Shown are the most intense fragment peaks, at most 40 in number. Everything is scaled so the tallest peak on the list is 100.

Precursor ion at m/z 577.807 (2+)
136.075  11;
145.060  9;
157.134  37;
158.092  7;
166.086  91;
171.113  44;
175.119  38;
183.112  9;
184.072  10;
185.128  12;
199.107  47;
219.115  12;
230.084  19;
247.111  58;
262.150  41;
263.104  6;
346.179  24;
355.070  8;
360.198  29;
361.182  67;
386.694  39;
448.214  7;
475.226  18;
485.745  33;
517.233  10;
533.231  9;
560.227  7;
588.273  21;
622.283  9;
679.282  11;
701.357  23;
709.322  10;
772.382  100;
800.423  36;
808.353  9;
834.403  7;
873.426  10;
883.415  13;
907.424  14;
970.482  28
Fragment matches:
y7: 772.382
y7²⁺: 386.694
y8 +T: 873.426
y9 +P: 970.482
y9²⁺: 485.745
b2 +AL: 185.128
a2: 157.134
Best hit: ALPTPTNESPK
Posterior probability: 90%
Modified residues: none | Elemental formula: C50H83N13O18 | Monoisotopic mass: 1153.5979 Da | Matched intensity: 26% | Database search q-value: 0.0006 | Measured neutral mass: 1153.599 Da | Stretches of unproven order: A1-L2, P5-K11

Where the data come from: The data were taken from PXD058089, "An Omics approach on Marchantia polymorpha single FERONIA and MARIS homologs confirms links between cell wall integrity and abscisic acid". Species: Marchantia polymorpha. Proteolytic enzyme: trypsin. Note that the data were acquired on Q Exactive Plus with HCD fragmentation.